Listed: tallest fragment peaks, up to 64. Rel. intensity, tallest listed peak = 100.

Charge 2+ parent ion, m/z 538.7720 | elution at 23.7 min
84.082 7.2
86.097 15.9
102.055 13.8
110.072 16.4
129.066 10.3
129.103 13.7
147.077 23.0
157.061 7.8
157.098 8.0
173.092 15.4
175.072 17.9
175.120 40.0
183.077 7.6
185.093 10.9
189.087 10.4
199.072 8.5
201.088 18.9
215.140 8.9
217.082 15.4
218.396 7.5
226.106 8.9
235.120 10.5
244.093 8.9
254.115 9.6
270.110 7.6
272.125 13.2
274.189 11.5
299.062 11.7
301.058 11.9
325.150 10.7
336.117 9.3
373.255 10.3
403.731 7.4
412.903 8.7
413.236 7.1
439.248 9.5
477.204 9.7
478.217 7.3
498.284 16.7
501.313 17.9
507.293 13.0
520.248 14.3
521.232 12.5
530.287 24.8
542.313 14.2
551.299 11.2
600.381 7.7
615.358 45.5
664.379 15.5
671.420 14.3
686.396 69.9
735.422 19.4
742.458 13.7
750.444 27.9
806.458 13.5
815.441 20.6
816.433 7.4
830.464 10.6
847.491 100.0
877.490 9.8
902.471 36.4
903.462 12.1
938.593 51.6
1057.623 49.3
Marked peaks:
y1+ +R: 175.120
y2+ +V: 274.189
y3+ +V: 373.255
y4+ +Q: 501.313
y5+ +N: 615.358
y6+ +A: 686.396
y7+ +E: 815.441
y8+ +S: 902.471
b2+ +SS: 175.072
b2-H2O+: 157.061
b3-H2O+: 244.093
a2+: 147.077
imm(E): 102.055
Match: SSSEANQVVR (99%)
Modifications: none
Chemical formula: C42H73N15O18
Theoretical neutral mass: 1075.5258 Da
Intensity explained: 29%
Backbone bonds with an ion: 8 of 9
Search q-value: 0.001
Protein match: E3 ubiquitin-protein ligase UBR3 (UBR3, Q6ZT12)
Taxon: Homo sapiens
Order not shown by the fragments: none

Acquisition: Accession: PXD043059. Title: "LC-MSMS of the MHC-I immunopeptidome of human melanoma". Species: Homo sapiens. Sample details: extract: MHC class I immunoprecipitated peptides. The peptides went into the measurement without being digested by a protease. MS instrument: orbitrap.